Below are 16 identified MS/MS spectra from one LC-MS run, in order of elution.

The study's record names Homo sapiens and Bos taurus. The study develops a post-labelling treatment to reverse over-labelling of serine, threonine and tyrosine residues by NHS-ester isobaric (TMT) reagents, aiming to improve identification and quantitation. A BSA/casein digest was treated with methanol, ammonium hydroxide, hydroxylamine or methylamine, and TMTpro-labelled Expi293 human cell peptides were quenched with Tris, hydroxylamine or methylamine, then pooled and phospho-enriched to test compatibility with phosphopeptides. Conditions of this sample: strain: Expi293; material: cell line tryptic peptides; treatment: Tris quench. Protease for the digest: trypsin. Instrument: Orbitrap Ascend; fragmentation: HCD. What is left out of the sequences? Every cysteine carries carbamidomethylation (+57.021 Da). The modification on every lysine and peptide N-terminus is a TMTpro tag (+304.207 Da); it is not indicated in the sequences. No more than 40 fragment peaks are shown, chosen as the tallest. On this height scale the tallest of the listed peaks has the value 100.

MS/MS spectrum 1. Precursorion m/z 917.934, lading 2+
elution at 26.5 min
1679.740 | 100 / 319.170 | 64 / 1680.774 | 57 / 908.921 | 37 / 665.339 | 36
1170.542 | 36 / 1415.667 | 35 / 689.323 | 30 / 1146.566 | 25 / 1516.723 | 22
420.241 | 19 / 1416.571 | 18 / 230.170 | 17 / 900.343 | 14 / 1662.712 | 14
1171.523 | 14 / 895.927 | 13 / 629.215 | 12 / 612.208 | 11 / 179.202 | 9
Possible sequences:
#1 DTGSPPASEGPTDGSR	90%
Formula: C68[13C]7H120N20[15N]2O31
Matched intensity: 52%
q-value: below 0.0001
From protein: KICSTOR complex protein ITFG2 (ITFG2, Q969R8)
Location: 217-232
Explained peaks: y3 319.170, y7 689.323, y12 1170.542, y15 1415.667, b1 420.241, b4 665.339, b9 1146.566, b13 1516.723, parent-H2O^2+ 908.921

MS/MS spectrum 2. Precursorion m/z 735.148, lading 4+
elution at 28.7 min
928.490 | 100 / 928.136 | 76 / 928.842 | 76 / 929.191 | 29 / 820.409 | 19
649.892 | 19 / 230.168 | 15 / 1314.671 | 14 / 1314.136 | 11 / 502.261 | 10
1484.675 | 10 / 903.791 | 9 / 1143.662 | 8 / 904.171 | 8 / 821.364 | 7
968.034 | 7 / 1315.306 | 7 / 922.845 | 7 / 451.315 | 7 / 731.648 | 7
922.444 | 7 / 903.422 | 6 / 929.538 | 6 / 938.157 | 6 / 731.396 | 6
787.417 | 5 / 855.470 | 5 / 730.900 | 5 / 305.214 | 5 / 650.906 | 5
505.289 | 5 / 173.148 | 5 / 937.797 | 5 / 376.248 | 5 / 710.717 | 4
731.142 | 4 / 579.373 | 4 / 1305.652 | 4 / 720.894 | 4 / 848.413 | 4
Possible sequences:
#1 AEGGGGGGRPGAPAAGDGKTEQK	90%
Formula: C105[13C]21H208N32[15N]6O41
Matched intensity: 15%
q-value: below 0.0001
Explained peaks: y1 451.315, y2 579.373, y6^2+ 649.892, y14^2+ 968.034, b1 376.248, b2 505.289, b9^2+ 502.261, b17^2+ 820.409, cleaved tag 305.214

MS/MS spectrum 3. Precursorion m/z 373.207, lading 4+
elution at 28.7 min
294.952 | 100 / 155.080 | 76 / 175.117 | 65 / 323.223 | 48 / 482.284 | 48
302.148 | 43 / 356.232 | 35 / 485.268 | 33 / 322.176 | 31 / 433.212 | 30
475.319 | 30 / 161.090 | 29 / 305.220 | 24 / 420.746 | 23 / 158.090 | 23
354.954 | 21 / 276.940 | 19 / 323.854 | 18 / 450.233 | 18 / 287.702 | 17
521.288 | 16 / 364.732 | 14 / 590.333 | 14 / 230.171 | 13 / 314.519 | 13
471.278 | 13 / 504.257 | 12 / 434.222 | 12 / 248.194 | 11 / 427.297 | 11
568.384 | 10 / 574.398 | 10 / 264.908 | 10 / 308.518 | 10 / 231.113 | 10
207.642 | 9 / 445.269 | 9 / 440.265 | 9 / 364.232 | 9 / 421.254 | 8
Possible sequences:
#1 IRHEEAQFR	99%
Formula: C59[13C]7H105N19[15N]2O18
Matched intensity: 30%
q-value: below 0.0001
From protein: Unhealthy ribosome biogenesis protein 2 homolog (URB2, Q14146)
Location: 380-388
Explained peaks: y1 175.117, y4 521.288, b2 574.398, b2^2+ 287.702, b3^2+ 356.232, b4^2+ 420.746, b5^2+ 485.268, b5^3+ 323.854, y1-NH3 158.090, y3-NH3 433.212, y4-NH3 504.257

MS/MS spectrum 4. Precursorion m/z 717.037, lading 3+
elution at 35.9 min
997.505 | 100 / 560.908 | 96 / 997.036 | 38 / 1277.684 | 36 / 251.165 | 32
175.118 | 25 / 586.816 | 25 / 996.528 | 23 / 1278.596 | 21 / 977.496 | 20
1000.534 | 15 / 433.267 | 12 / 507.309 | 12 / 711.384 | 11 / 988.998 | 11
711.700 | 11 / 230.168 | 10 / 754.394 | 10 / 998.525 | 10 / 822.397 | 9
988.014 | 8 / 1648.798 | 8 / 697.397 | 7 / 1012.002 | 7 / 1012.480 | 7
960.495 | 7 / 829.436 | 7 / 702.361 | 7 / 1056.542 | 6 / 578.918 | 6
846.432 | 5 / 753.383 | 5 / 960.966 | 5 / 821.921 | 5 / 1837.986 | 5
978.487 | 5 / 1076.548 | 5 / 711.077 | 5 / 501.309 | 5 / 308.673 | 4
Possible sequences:
#1 TTPNSGDVQVTEDAVRR	90%
Formula: C82[13C]7H150N26[15N]2O33
Matched intensity: 23%
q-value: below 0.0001
From protein: General transcription factor IIF subunit 1 (GTF2F1, P35269)
Location: 445-461
Explained peaks: y1 175.118, y4^2+ 251.165, y7 846.432, y10^2+ 586.816, y15^2+ 821.921, b2 507.309, b7 977.496, b8 1076.548, b13 1648.798, b16^2+ 988.014, y9-NH3 1056.542

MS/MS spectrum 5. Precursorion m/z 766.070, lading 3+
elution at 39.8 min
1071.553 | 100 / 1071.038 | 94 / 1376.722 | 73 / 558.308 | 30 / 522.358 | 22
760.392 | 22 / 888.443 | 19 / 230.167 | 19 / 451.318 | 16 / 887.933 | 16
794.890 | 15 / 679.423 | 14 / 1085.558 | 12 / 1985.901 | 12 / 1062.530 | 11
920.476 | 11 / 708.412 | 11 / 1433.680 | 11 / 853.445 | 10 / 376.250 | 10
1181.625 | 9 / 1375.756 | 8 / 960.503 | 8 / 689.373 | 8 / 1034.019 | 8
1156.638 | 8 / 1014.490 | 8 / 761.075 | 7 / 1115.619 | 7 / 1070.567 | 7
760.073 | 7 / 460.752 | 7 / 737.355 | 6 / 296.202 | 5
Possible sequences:
#1 GTVRPANDFNPDADAK	90%
Formula: C87[13C]14H160N24[15N]4O32
Matched intensity: 37%
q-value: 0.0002
From protein: Annexin A6 (ANXA6, P08133)
Location: 355-370
Explained peaks: y1 451.318, y2 522.358, y4 708.412, y6^2+ 460.752, y8 1181.625, b8 1115.619, b8^2+ 558.308, b10 1376.722, b12^2+ 794.890, b14^2+ 887.933, parent-H2O^3+ 760.073, parent-NH3^3+ 760.392

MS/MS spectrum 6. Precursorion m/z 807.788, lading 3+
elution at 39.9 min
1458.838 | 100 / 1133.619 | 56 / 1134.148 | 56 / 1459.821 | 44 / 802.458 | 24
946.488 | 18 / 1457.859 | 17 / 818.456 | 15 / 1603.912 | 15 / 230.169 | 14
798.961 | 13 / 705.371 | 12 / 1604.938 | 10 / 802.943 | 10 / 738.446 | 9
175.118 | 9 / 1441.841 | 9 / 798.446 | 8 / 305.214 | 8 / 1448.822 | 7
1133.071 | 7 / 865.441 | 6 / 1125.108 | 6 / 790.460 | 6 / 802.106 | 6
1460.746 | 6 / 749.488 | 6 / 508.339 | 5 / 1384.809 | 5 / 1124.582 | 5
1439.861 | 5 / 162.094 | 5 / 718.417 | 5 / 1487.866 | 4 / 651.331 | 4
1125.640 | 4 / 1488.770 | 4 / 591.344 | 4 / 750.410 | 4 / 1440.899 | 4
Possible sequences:
#1 GTQNIPAGKPSLQTSSAR	90%
Formula: C91[13C]14H179N27[15N]4O33
Matched intensity: 44%
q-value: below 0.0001
From protein: Transcriptional repressor p66-alpha (GATAD2A, Q86YP4)
Location: 196-213
Explained peaks: y1 175.118, y9 946.488, y11^2+ 718.417, y13 1603.912, y13^2+ 802.458, b3 591.344, b4 705.371, b5 818.456, b9^2+ 738.446, b9-H2O 1457.859, b9-NH3 1458.838, parent-NH3^3+ 802.106, cleaved tag 305.214

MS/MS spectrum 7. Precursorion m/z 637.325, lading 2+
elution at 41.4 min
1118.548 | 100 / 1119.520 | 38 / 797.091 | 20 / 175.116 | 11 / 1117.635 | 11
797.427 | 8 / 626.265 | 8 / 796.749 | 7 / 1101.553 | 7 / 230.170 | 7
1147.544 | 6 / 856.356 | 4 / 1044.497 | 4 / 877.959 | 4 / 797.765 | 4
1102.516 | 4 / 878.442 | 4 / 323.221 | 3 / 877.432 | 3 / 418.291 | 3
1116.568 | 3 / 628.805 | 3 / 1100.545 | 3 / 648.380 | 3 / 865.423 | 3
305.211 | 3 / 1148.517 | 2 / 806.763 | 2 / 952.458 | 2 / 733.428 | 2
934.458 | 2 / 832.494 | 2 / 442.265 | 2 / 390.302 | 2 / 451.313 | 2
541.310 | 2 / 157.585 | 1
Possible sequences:
#1 LTEGCSFR	90%
Formula: C48[13C]7H89N13[15N]2O17S
Matched intensity: 15%
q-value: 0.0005
Explained peaks: y1 175.116, y5 626.265, y7 856.356, b1 418.291, b3 648.380, b5 865.423, b6 952.458, b6-H2O 934.458, a1 390.302, parent-NH3^2+ 628.805, cleaved tag 305.211

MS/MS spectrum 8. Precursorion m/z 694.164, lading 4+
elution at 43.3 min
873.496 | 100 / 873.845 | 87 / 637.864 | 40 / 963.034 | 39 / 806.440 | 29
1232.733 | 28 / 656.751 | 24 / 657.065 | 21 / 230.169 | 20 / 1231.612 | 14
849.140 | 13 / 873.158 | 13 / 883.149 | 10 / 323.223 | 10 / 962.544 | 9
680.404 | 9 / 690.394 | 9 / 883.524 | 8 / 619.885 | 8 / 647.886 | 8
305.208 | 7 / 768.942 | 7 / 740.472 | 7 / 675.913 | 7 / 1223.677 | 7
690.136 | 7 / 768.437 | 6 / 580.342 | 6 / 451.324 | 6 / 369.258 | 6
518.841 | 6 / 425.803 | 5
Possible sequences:
#1 KIGEEEIQKPEEK	90%
Formula: C99[13C]28H213N21[15N]8O37
Matched intensity: 16%
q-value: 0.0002
Explained peaks: y1 451.324, y5^2+ 619.885, y7^2+ 740.472, y11^2+ 962.544, b1^2+ 369.258, b2^2+ 425.803, b4^2+ 518.841, b6^2+ 647.886, b8^2+ 768.437, b9^3+ 656.751, b8^2+ 13C 768.942

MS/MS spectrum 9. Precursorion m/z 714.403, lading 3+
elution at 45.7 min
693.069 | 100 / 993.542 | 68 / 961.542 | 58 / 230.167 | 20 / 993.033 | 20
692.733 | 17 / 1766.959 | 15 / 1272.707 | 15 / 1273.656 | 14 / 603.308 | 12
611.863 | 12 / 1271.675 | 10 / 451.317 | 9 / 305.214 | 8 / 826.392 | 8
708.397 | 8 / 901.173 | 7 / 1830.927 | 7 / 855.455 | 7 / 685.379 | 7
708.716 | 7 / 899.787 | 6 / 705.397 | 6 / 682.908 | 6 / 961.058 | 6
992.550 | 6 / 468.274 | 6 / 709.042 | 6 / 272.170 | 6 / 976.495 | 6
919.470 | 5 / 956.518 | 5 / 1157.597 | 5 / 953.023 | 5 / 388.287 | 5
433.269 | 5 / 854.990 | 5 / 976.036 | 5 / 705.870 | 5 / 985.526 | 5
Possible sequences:
#1 QLEKDFSSM(+15.99)K	90%
Formula: C76[13C]21H160N16[15N]6O28S
Matched intensity: 30%
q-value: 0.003
From protein: Large ribosomal subunit protein uL3 (RPL3, P39023)
Location: 145-154
Explained peaks: y1 451.317, y3 685.379, y5 919.470, b1 433.269, b5^2+ 611.863, parent-CH4SO^3+ 693.069, parent-H2O^3+ 708.397, parent-NH3^3+ 708.716, cleaved tag 305.214

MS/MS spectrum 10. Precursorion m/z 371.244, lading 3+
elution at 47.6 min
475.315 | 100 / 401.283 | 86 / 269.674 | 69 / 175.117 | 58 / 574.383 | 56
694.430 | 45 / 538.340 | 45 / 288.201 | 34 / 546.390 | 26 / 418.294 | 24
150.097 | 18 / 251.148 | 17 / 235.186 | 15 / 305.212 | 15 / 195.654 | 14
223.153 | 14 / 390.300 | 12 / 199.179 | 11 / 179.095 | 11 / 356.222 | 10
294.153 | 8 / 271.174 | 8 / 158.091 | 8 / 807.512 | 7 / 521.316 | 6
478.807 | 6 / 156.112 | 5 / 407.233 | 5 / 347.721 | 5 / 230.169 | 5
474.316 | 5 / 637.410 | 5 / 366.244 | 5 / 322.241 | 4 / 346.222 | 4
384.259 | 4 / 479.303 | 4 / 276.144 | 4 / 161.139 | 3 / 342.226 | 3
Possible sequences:
#1 IGVHLIR	99%
Formula: C45[13C]7H91N13[15N]2O11
Matched intensity: 84%
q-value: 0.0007
Explained peaks: y1 175.117, y2 288.201, y3 401.283, y4 538.340, y4^2+ 269.674, y5 637.410, y6 694.430, y6^2+ 347.721, b1 418.294, b2 475.315, b3 574.383, b4^2+ 356.222, y1-NH3 158.091, y2-NH3 271.174, y3-NH3 384.259, y4-NH3 521.316, a1 390.300, a3 546.390, internal-HL-CO 223.153, internal-HL 251.148, internal-GVH 294.153, internal-GVHL 407.233, cleaved tag 305.212

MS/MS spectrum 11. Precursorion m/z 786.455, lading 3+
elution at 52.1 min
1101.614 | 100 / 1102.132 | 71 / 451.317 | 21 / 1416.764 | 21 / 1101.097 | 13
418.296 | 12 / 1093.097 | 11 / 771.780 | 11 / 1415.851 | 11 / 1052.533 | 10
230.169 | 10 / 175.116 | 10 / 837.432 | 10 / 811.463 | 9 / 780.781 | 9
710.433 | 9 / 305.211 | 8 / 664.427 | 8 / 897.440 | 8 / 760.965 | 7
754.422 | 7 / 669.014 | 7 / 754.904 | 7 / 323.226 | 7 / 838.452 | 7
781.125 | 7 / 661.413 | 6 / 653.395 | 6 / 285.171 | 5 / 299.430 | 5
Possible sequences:
#1 ILNEKVNTPTTTVYR	90%
Formula: C93[13C]14H179N23[15N]4O31
Matched intensity: 17%
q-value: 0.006
Explained peaks: y1 175.116, y7 837.432, y9 1052.533, b1 418.296, b7^2+ 710.433, b8^2+ 760.965, parent-NH3^3+ 780.781, cleaved tag 305.211

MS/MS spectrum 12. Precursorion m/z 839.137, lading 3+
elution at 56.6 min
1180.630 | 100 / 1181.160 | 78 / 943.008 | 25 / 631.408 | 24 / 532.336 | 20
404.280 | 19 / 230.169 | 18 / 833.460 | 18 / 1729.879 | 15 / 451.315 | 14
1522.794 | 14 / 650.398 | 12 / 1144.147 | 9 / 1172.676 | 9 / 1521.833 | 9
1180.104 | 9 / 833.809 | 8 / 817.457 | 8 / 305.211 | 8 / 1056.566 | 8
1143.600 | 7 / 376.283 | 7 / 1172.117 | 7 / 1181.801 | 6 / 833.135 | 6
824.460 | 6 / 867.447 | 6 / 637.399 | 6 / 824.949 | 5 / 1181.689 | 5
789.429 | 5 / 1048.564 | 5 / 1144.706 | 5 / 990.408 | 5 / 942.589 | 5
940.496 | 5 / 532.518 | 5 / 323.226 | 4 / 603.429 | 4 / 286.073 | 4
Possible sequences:
#1 VQVPNMQDKTEWK	99%
Formula: C94[13C]21H186N22[15N]6O31S
Matched intensity: 31%
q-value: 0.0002
Explained peaks: y1 451.315, y2 637.399, y5^2+ 650.398, y10^2+ 943.008, y12^2+ 1056.566, b1 404.280, b2 532.336, b3 631.408, a1 376.283, parent-H2O^3+ 833.135, parent-NH3^3+ 833.460, cleaved tag 305.211

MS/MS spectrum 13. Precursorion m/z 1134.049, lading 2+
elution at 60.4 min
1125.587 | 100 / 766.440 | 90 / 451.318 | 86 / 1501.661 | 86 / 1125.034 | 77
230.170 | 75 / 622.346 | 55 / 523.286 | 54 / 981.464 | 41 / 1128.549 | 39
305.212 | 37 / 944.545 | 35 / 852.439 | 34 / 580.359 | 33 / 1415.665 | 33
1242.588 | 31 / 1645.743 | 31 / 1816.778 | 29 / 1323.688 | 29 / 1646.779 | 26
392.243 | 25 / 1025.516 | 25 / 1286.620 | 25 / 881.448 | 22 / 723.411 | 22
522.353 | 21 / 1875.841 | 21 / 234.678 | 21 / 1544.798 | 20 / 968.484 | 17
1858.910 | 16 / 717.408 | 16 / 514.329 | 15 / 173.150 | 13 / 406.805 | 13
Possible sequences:
#1 SMVTEEFNGSDWEK	99%
Formula: C87[13C]14H153N19[15N]4O33S
Matched intensity: 70%
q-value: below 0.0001
From protein: Centromere protein V (CENPV, Q7Z7K6)
Location: 248-261
Explained peaks: y1 451.318, y2 580.359, y3 766.440, y4 881.448, y5 968.484, y6 1025.516, y8 1286.620, y9 1415.665, y11 1645.743, y13 1875.841, b1 392.243, b2 523.286, b3 622.346, b4 723.411, b5 852.439, b6 981.464, b7 1128.549, b8 1242.588, b11 1501.661, b13 1816.778, parent-H2O^2+ 1125.034, cleaved tag 305.212

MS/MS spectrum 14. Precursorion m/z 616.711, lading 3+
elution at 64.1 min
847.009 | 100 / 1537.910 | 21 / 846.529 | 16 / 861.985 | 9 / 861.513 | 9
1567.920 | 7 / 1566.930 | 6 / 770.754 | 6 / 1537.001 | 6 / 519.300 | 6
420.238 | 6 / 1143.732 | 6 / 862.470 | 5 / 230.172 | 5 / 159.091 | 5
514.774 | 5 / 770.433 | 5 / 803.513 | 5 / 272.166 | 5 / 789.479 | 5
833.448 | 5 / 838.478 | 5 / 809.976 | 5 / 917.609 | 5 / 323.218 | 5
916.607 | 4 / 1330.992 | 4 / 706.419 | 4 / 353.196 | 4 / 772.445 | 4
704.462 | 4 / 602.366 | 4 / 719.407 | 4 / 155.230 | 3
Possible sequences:
#1 DVWQVIVKPR	90%
Formula: C74[13C]14H144N18[15N]4O20
Matched intensity: 14%
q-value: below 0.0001
Explained peaks: y2 272.166, y3 704.462, y5 916.607, y7 1143.732, b1 420.238, b2 519.300, imm. W 159.091, y5 13C 917.609

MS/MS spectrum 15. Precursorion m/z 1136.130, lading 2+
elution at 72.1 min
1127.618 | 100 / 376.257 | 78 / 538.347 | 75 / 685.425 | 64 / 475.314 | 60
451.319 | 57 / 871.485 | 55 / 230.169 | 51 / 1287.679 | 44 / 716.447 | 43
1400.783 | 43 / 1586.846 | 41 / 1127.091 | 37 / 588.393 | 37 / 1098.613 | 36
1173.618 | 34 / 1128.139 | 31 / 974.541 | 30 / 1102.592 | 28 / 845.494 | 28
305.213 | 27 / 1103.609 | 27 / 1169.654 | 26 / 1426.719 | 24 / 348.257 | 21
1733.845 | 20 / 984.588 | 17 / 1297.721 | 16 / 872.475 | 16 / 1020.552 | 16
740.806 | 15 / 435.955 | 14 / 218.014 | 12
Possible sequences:
#1 AVLQEEQANLWFSK	99%
Formula: C92[13C]14H165N21[15N]4O29
Matched intensity: 79%
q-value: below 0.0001
From protein: pre-rRNA 2'-O-ribose RNA methyltransferase FTSJ3 (FTSJ3, Q8IY81)
Location: 519-532
Explained peaks: y1 451.319, y2 538.347, y3 685.425, y4 871.485, y5 984.588, y6 1098.613, y7 1169.654, y8 1297.721, b1 376.257, b2 475.314, b3 588.393, b4 716.447, b5 845.494, b6 974.541, b7 1102.592, b8 1173.618, b9 1287.679, b10 1400.783, b11 1586.846, a1 348.257, parent-NH3^2+ 1127.618, cleaved tag 305.213

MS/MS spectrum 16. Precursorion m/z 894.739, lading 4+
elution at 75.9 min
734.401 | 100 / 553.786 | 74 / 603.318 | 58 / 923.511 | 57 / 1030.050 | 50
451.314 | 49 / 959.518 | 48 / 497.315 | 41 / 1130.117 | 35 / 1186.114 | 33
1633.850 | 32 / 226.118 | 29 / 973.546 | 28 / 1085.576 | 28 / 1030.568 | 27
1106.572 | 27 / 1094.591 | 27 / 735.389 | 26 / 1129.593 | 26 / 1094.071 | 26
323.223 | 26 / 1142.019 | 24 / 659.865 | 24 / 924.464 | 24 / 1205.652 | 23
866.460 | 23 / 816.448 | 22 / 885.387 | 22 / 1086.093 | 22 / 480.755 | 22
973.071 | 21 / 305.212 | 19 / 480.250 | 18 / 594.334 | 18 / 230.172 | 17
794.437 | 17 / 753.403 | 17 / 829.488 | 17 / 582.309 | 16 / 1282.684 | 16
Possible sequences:
#1 LNSDPQFVLAQNVGTTHDLLDICLKR	90%
Formula: C145[13C]14H261N39[15N]4O47S
Matched intensity: 33%
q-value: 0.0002
Explained peaks: y5^2+ 497.315, y13^2+ 923.511, y15^2+ 1030.050, y17^3+ 753.403, b4 734.401, b6 959.518, b7 1106.572, b8 1205.652, y16-NH3^2+ 1085.576, cleaved tag 305.212